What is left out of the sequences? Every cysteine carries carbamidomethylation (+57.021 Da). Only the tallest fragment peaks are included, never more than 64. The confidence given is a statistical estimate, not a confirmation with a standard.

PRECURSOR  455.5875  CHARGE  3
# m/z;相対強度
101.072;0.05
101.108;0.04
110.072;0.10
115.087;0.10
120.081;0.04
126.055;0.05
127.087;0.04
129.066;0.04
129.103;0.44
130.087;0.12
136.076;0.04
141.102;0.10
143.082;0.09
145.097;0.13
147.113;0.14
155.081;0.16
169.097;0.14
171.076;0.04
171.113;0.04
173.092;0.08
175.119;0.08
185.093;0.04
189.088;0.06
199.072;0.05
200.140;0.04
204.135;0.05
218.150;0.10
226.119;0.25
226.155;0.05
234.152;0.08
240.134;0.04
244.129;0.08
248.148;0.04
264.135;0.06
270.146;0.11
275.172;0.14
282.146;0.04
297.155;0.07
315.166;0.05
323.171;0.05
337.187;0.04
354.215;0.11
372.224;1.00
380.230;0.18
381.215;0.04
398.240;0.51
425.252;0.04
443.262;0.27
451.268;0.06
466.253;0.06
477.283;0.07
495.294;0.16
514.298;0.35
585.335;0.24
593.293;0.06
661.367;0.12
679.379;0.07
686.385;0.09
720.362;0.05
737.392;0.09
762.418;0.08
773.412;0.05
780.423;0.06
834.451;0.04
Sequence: KPATPPSTAAAPGAK (confidence 0.99)
Modified residues: none
Chemical formula: C60H101N17O19
Calculated mass: 1363.7460 Da
Error: -3.9 ppm
Backbone bonds with an ion: 12 of 14
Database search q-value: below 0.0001
Protein match: Histone H1-like nucleoprotein HC2 (L490_4201, A0ABR4RHZ5)
Location: 194-208
Organism: Bordetella bronchiseptica
Order not fixed by the main ion series: K1-P2, A3-T4
Assigned peaks: y(1) at 147.11, y(2) at 218.15, y(3) at 275.17, y(4) at 372.22, y(5) at 443.26, y(6) at 514.30, y(7) at 585.34, y(8) at 686.39, y(9) at 773.41, b(2) at 226.16, b(4) at 398.24, b(5) at 495.29, b(5) 2+ at 248.15, b(7) at 679.38, b(8) at 780.42, y(1)-H2O at 129.10, y(1)-NH3 at 130.09, y(2)-H2O at 200.14, y(4)-H2O at 354.22, b(4)-H2O at 380.23, b(4)-NH3 at 381.22, b(5)-H2O at 477.28, b(7)-H2O at 661.37, b(8)-H2O at 762.42, a(1) at 101.11, GA-CO internal at 101.07, AA-CO internal at 115.09, PG-CO internal at 127.09, GA internal at 129.07, PA-CO internal at 141.10, AA internal at 143.08, AT-CO internal at 145.10, PG internal at 155.08, PA internal at 169.10, ST-H2O internal at 171.08, AT internal at 173.09, PS internal at 185.09, ST internal at 189.09, APG internal at 226.12, AAP internal at 240.13, TAA internal at 244.13, PPS-H2O internal at 264.14, PAT internal at 270.15, PPS internal at 282.15, AAPG internal at 297.16, TAAA internal at 315.17

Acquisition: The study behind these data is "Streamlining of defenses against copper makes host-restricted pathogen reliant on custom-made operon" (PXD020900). The sample was taken from Bordetella bronchiseptica. French press lysis; ultracentrifugation into soluble and insoluble fractions; short SDS-PAGE stacking, one gel slice per sample, in-gel trypsin digestion; nanoLC C18 500 mm, 170 min gradient; Q Exactive HCD top-15 DDA. Enzyme used for proteolysis: trypsin. Spectra were acquired on Q Exactive.